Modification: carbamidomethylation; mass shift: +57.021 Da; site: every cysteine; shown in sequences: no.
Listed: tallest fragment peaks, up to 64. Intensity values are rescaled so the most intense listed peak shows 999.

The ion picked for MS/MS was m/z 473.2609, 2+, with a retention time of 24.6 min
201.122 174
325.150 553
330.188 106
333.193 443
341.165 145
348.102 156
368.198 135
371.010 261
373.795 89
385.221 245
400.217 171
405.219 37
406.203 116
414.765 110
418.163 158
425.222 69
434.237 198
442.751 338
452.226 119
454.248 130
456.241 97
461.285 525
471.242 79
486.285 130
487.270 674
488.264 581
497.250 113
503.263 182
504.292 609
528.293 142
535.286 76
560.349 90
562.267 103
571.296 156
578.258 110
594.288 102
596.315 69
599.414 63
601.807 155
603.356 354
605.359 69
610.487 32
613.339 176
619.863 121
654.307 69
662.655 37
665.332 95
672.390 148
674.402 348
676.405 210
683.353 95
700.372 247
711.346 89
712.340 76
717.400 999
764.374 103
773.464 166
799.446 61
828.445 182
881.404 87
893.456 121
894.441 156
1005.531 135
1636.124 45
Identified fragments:
- a2, 201.122
- b3-18, 325.150
- y2, 333.193
- NVK[Carbamyl] internal, 385.221
- y3-17, 487.270
- y3, 504.292
- NVK[Carbamyl]W internal, 571.296
- b5-17, 596.315
- y4, 603.356
- b5, 613.339
- y5-17, 700.372
- y5, 717.400
- y6-17, 799.446
Assignment: EVNVK[Carbamyl]WK, probable, 90%
Elemental formula: C43H68N12O12 | Calculated monoisotopic mass: 944.5080 Da | Mass error: -0.8 ppm | Intensity explained: 40% | Bond coverage: 4 of 6 | Observed mass: 944.507 Da

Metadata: The protein sample was treated with trypsin for digestion. The experiment used maXis as its mass spectrometer.